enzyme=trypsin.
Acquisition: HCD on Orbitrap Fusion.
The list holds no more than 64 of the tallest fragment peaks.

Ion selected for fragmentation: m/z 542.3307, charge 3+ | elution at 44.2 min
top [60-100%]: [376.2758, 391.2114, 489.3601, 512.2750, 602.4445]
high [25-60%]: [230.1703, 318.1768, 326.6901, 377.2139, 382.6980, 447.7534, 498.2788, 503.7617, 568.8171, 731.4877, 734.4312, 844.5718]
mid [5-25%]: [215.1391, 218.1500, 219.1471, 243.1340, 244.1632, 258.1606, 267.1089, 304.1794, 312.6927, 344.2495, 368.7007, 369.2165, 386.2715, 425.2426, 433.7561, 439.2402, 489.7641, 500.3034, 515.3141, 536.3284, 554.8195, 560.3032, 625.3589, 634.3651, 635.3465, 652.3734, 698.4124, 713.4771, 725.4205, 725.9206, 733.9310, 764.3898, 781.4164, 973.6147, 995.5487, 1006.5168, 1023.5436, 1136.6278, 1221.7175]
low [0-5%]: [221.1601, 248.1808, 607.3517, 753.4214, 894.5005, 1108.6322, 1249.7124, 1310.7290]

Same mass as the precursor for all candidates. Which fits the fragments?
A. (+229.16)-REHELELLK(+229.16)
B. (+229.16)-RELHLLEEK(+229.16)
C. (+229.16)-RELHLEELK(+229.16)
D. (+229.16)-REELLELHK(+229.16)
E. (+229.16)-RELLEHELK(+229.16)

A, which is (+229.16)-REHELELLK(+229.16). Matched b and y ions stand at 21 for A, 7 for B, 9 for C, 6 for D and 9 for E.

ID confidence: confident
Peak labels:
376.2758 → y1
489.3601 → y2
602.4445 → y3
731.4877 → y4
844.5718 → y5
973.6147 → y6
386.2715 → b1
515.3141 → b2
258.1606 → b2 2+
652.3734 → b3
326.6901 → b3 2+
781.4164 → b4
391.2114 → b4 2+
894.5005 → b5
447.7534 → b5 2+
1023.5436 → b6
512.2750 → b6 2+
1136.6278 → b7
568.8171 → b7 2+
1249.7124 → b8
625.3589 → b8 2+
713.4771 → y4-H2O
634.3651 → b3-H2O
635.3465 → b3-NH3
318.1768 → b3-NH3 2+
764.3898 → b4-NH3
382.6980 → b4-NH3 2+
439.2402 → b5-NH3 2+
1006.5168 → b6-NH3
503.7617 → b6-NH3 2+
560.3032 → b7-NH3 2+
753.4214 → a4
995.5487 → a6
1108.6322 → a7
1221.7175 → a8
536.3284 → prec-H2O 3+
215.1391 → int(EL-CO)
243.1340 → int(EL)
267.1089 → int(EH)
230.1703 → cleaved tag